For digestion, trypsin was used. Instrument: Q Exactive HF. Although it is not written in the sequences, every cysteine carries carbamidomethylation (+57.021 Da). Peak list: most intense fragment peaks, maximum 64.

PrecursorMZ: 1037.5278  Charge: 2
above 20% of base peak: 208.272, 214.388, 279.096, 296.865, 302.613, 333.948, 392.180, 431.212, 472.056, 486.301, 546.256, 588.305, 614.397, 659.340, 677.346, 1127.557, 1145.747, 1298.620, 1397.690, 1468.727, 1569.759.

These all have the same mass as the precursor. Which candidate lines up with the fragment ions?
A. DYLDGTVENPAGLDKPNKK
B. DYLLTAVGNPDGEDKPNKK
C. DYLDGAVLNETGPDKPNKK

It's B: DYLLTAVGNPDGEDKPNKK. Matched b and y ion counts: 4 for A, 10 for B and 4 for C.

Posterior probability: 99%
Ions assigned: y(4) = 486.301; y(5) = 614.397; y(10) = 1127.557; y(12) = 1298.620; y(13) = 1397.690; y(14) = 1468.727; y(15) = 1569.759; b(2) = 279.096; b(3) = 392.180; b(6) = 677.346; b(5)-H2O = 588.305; b(6)-H2O = 659.340